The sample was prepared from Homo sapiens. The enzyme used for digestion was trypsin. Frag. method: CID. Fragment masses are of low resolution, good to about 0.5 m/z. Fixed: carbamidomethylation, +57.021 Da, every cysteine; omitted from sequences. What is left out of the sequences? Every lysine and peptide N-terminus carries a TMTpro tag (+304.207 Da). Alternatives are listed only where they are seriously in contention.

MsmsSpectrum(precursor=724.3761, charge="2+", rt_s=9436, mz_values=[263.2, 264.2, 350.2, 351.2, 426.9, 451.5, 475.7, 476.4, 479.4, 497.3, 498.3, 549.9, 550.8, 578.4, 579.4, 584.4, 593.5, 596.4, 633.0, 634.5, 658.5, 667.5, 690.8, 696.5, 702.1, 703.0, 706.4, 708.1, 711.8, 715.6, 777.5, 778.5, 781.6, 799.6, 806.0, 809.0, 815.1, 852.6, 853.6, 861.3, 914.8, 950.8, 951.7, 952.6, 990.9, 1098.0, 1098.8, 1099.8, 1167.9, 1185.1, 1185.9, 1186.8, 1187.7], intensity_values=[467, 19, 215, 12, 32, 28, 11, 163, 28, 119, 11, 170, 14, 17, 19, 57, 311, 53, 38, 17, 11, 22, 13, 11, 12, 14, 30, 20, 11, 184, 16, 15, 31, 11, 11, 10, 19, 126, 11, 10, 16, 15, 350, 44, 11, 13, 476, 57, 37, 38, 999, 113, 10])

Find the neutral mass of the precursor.
1446.738 Da, where the mass equals 2 times (m/z − 1.00728).

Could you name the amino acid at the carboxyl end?
Phenylalanine, written F.

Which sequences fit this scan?
AEEFAVFSPF (0.99)

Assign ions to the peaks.
y2: 263.2
y3: 350.2
y3 iso1: 351.2
y4-H2O: 479.4
y4: 497.3
y4 iso1: 498.3
y5: 596.4
y6: 667.5
precursor-H2O^2+: 715.6
b4: 781.6
b5: 852.6
b5 iso1: 853.6
b6: 951.7
b6 iso1: 952.6
b7: 1098.8
b7 iso1: 1099.8
b8-H2O: 1167.9
b8: 1185.9
b8 iso1: 1186.8